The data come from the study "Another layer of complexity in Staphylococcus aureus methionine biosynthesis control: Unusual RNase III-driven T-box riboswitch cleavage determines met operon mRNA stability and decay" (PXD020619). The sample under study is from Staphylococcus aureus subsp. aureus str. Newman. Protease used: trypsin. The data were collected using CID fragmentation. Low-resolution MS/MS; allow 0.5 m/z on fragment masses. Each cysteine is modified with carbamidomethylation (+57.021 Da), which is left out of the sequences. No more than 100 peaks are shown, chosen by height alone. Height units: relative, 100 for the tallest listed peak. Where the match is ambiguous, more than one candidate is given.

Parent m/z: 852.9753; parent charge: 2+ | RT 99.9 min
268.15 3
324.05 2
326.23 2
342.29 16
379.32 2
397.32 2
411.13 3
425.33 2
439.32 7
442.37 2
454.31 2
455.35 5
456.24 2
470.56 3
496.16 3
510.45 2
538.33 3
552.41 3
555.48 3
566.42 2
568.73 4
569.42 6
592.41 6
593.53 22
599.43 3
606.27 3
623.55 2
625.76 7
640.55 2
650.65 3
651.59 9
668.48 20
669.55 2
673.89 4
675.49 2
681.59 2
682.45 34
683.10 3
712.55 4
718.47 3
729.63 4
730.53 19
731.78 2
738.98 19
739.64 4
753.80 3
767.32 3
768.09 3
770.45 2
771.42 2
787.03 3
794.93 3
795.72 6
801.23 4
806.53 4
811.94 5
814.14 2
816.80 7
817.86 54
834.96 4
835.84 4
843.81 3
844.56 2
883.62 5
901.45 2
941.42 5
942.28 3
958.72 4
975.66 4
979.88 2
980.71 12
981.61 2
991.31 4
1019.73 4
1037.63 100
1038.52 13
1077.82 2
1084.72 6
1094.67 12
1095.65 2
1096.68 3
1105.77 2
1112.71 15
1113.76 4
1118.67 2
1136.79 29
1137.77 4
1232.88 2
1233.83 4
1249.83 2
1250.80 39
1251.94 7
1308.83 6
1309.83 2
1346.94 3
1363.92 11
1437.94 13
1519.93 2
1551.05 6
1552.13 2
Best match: DLILNVGYSHPVEIK[Label:13C(6)15N(2)] [almost certain, 99%]
Modifications: a heavy SILAC label on K15; Calculated monoisotopic mass: 1703.9338 Da; Precursor error: +1.3 ppm; Explained intensity: 66%; From protein: Large ribosomal subunit protein uL6 (rplF, A6QJ77); Residues: 102-116; Precursor neutral mass: 1703.936 Da; Order not fixed by the main ion series: D1-L2, Y8-S9, P11-V12
Identified fragments:
342.29: b3
379.32: y3-H2O
397.32: y3
455.35: b4
456.24: b4 isotope
552.41: b5-NH3
569.42: b5
593.53: y5
650.65: b6-H2O
651.59: b6-NH3
668.48: b6
669.55: b6 isotope
682.45: y12 2+
712.55: y6-H2O
730.53: y6
738.98: y13 2+
958.72: b9-NH3
975.66: b9
980.71: y8
981.61: y8 isotope
1019.73: y9-H2O
1037.63: y9
1038.52: y9 isotope
1084.72: a10
1094.67: b10-H2O
1112.71: b10
1113.76: b10 isotope
1118.67: y10-H2O
1136.79: y10
1137.77: y10 isotope
1232.88: y11-H2O
1233.83: y11-NH3
1250.80: y11
1251.94: y11 isotope
1308.83: b12
1309.83: b12 isotope
1346.94: y12-NH3
1363.92: y12
1437.94: b13
1551.05: b14
1552.13: b14 isotope